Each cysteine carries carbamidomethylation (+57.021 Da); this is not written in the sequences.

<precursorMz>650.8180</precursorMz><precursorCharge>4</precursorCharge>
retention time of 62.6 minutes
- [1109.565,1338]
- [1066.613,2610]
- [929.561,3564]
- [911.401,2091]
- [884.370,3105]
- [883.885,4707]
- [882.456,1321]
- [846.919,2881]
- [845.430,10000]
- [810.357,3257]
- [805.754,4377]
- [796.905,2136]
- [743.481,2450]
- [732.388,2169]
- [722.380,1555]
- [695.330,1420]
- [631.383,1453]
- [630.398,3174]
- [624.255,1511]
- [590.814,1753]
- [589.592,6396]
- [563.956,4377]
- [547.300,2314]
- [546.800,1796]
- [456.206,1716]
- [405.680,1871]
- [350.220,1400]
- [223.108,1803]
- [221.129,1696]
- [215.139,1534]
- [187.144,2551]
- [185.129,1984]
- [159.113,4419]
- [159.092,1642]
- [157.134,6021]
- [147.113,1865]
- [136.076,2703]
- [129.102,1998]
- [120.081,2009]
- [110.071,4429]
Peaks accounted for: 845.430 y13++, 110.071 immonium H, 563.956 y13+++, 929.561 y7, 810.357 b7, 630.398 y5, 1066.613 y8, 187.144 IT-CO internal, 743.481 y6, 732.388 y11++, 796.905 y12++, 911.401 b8, 405.680 b7++, 456.206 b8++, 159.092 immonium W, 215.139 IT internal, 695.330 b6, 350.220 b3
Best match: VLHCNADTPEEMHHWITLLQR (confidence 99%)
PTMs: only the fixed ones
Chemical formula: C113H174N34O33S2
Monoisotopic mass: 2599.2424 Da
Share of listed intensity explained: 47%
Source protein: Unconventional myosin-X (Myo10, F8VQB6)
Location: 1365-1385
Neutral mass: 2599.243 Da

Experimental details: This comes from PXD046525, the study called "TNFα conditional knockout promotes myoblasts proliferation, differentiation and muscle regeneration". The origin of the sample is Mus musculus. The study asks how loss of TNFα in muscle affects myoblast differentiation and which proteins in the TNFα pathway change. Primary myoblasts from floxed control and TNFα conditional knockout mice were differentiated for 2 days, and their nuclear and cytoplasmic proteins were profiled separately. The sample: material: primary myoblasts; genotype: floxed control (Tnf flox); time: 2 days differentiation; extract: cytoplasmic protein fraction. Peptides were produced with trypsin as the protease. Note that the data were acquired on Orbitrap Exploris 480 with HCD fragmentation.